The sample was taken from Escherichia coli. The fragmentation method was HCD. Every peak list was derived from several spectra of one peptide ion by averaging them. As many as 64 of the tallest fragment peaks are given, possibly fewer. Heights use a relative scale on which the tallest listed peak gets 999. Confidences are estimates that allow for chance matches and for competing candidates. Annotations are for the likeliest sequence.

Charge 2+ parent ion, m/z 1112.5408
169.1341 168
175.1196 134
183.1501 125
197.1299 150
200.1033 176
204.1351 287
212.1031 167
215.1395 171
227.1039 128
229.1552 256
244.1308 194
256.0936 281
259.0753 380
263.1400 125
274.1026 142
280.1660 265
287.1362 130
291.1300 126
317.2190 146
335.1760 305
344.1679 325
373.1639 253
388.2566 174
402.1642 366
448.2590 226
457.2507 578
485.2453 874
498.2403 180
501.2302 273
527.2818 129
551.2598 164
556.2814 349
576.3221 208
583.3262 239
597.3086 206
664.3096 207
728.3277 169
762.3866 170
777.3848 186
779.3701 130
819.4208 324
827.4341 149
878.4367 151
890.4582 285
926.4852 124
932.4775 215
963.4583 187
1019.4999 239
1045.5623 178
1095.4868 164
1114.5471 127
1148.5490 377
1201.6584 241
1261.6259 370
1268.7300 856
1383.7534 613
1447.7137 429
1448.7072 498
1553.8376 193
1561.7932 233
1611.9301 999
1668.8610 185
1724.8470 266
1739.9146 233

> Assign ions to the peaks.
204.14 → y2
256.09 → b3-H2O
274.10 → b3
287.14 → internal SAQ
335.18 → y3
402.16 → b4
448.26 → y4
485.25 → internal GWQI
501.23 → b5
576.32 → y5
762.39 → y6
777.38 → b7
819.42 → y7
890.46 → y8
963.46 → b8
1019.50 → y9
1148.55 → y10
1261.63 → y11
1447.71 → y12
1448.71 → y12 13C

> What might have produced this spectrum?
DSAQVYLWLEEAGWQIMGK
Confidence: very high, 99%

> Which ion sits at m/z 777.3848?
At m/z 777.3848: b7, corresponding to the first 7 residues (DSAQVYL), charge 1+.